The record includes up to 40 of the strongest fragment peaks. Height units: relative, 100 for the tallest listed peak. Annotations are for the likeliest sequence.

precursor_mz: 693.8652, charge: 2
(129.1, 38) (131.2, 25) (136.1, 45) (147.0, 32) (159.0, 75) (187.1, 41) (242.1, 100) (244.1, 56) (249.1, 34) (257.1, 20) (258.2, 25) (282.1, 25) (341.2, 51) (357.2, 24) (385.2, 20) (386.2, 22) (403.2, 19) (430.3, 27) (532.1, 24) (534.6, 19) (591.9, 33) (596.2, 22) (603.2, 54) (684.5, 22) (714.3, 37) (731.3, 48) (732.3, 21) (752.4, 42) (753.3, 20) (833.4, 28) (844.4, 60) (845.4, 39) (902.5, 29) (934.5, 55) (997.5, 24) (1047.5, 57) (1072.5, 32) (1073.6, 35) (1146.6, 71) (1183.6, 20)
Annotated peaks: 129.1 y1-18, 147.0 y1, 159.0 a2, 187.1 b2, 257.1 y2-18, 258.2 y2-17, 357.2 y6-18(2+), 385.2 y3-18, 386.2 y3-17, 403.2 y3, 430.3 b4, 532.1 y4, 603.2 y5, 731.3 y6, 732.3 y6 iso1, 844.4 y7, 845.4 y7 iso1, 1072.5 y9, 1183.6 y10-17
Peptide: SVQDLLQAEQQK
Certainty: near certain, 99%
Close rivals: none found
PTMs: none
Calculated mass: 1385.7151 Da
Precursor mass error: +0.6 ppm
Bond coverage: 9 of 11
Observed mass: 1385.716 Da
Order not shown by the fragments: S1-V2

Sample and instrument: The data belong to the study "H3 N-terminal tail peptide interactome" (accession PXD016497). The sample was sourced from Xenopus laevis. Sample conditions: material: egg extract; extract: biotinylated H3.3 N-terminal tail peptide pull-down, streptavidin beads. Digested with trypsin. Instrument: Orbitrap Fusion (fragmentation by HCD). Fragment tolerance: 0.5 m/z.